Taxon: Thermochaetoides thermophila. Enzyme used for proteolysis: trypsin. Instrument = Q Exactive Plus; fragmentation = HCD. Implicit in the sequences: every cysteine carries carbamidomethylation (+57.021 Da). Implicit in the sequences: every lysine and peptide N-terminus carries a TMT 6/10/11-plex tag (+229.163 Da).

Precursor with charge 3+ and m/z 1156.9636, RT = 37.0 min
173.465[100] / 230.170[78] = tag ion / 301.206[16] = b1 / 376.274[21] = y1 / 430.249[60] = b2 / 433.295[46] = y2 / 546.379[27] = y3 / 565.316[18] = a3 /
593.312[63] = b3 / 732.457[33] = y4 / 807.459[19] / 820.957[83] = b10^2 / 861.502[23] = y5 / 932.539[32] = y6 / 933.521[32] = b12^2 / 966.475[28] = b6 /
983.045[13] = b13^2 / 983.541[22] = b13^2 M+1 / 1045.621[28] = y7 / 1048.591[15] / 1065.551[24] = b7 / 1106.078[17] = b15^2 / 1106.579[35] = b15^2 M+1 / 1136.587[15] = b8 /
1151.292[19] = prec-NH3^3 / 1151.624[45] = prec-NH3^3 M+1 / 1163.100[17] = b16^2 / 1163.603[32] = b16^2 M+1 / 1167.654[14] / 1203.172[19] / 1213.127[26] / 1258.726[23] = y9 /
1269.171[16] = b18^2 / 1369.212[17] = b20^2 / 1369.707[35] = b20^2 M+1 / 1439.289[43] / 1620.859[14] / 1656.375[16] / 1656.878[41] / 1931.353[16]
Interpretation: AEYPFEVAFKPQVMDNVLAEWLGK (confident, 99%)
Modified residues: only the fixed ones; Elemental formula: C155[13C]12H253N32[15N]3O42S; Calculated monoisotopic mass: 3467.8772 Da; Error: -2.4 ppm; Intensity explained: 74%; Backbone bonds with an ion: 18 of 23; Precursor neutral mass: 3467.869 Da; Order not shown by the fragments: P4-E6, F9-K10, P11-Q12, M14-D15